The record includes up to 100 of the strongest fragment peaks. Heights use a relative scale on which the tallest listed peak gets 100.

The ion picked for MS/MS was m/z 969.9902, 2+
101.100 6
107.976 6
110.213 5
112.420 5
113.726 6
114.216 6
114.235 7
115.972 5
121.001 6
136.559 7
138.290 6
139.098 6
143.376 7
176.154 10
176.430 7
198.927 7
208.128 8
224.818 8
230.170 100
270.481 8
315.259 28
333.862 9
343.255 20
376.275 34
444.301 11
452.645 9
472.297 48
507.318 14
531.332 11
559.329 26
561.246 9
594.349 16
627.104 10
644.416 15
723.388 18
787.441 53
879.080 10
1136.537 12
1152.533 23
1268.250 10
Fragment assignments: intact tag at 230.17, a1 at 315.26, b1 at 343.26, y1 at 376.28, a2 at 444.30, b2 at 472.30, y2 at 507.32, a3 at 531.33, b3 at 559.33, y3 at 594.35, y4 at 723.39, b5 at 787.44, y8 at 1152.53
Possible identities: {"[+229.1629]-LESIDGNEEESMK[+229.1629]": "99%"}
Calculated monoisotopic mass: 1937.9658 Da; Error: +0.0 ppm; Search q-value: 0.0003; Precursor neutral mass: 1937.966 Da

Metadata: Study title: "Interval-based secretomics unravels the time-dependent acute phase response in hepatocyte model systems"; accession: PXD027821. The sample was taken from Homo sapiens. Recorded for this sample: material: secretome (cell culture supernatant). Proteins were subjected to digestion with trypsin. Spectra from Q Exactive.